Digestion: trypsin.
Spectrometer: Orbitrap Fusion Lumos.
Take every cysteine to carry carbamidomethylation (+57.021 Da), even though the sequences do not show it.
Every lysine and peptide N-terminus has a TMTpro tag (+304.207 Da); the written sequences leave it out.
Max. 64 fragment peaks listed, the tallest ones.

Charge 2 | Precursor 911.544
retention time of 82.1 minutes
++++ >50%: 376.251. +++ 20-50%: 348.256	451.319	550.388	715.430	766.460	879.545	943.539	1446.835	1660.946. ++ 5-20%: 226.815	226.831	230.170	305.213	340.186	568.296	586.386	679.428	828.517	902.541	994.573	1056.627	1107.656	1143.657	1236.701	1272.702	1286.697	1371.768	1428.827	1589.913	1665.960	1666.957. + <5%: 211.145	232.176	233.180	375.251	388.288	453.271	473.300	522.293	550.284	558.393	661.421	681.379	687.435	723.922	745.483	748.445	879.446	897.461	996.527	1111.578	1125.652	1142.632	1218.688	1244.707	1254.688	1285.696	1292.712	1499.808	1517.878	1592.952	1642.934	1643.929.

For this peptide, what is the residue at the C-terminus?
Lysine, symbol K.

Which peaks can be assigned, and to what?
451.319 y1 +K, 550.388 y2 +V, 679.428 y3 +E, 766.460 y4 +S, 879.545 y5 +L, 994.573 y6 +D, 1107.656 y7 +L, 1236.701 y8 +E, 1446.835 y10 +PL, 723.922 y10^2, 376.251 b1 +A, 473.300 b2 +P, 586.386 b3 +L, 715.430 b4 +E, 828.517 b5 +L, 943.539 b6 +D, 1056.627 b7 +L, 1143.657 b8 +S, 1272.702 b9 +E, 1371.768 b10 +V, 661.421 y3-H2O, 748.445 y4-H2O, 1218.688 y8-H2O, 1428.827 y10-H2O, 1125.652 b8-H2O, 1254.688 b9-H2O, 348.256 a1, 558.393 a3, 687.435 a4, 1244.707 a9, 902.541 parent-H2O^2, 211.145 int PL, 340.186 int PLE, 453.271 int PLEL, 568.296 int PLELD, 681.379 int PLELDL, 305.213 tag ion

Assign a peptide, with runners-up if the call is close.
1. APLELDLSEVK	very strong, 99%

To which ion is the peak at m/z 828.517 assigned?
m/z 828.517, ion b5, the first 5 residues (APLEL), charge 1+.

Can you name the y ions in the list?
y1, y2, y3, y4, y5, y6, y7, y8 and y10.

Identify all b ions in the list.
b1, b2, b3, b4, b5, b6, b7, b8, b9 and b10.

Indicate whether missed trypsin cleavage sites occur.
Zero.